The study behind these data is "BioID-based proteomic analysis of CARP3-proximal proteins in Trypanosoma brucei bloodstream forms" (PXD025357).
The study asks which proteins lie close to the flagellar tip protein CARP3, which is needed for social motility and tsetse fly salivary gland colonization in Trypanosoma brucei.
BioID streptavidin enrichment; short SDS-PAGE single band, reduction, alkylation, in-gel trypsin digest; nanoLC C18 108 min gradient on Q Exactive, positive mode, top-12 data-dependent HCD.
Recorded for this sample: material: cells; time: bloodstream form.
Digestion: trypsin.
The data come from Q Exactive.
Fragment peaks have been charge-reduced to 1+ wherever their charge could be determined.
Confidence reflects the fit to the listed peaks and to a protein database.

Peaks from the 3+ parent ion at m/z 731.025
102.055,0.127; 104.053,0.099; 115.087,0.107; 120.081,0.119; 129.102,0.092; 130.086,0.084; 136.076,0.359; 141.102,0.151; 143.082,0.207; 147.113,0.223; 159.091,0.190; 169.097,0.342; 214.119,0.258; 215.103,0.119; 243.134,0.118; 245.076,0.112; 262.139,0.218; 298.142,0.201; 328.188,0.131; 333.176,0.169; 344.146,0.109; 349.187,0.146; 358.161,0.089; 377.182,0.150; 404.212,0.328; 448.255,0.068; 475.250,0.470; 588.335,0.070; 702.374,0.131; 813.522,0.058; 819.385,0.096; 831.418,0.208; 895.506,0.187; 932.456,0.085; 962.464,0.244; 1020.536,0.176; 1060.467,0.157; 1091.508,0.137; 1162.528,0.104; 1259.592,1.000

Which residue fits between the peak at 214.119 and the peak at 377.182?
The gap comes to 163.063. The residue that fits is tyrosine (Y), residue mass 163.063.

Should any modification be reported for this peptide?
Negative.

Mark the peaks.
Imm-E: 102.055
Imm-M: 104.053
a2: 115.087
y1-18: 129.102
y1-17: 130.086
Imm-Y: 136.076
int. PA-28: 141.102
b2: 143.082
y1: 147.113
int. PA: 169.097
b3: 214.119
int. VD: 215.103
int. EL: 243.134
int. DE: 245.076
y2: 262.139
int. PAE: 298.142
y3: 333.176
int. VDE: 344.146
a4: 349.187
int. DEL: 358.161
b4: 377.182
y4: 404.212
y5: 475.250
y6: 588.335
y7: 702.374
b8: 819.385
y8: 831.418
y9: 962.464
y10: 1091.508
y11: 1162.528
y12: 1259.592

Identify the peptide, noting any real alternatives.
AAAYVVDELPAEMENLAAADK
Estimated confidence: 99%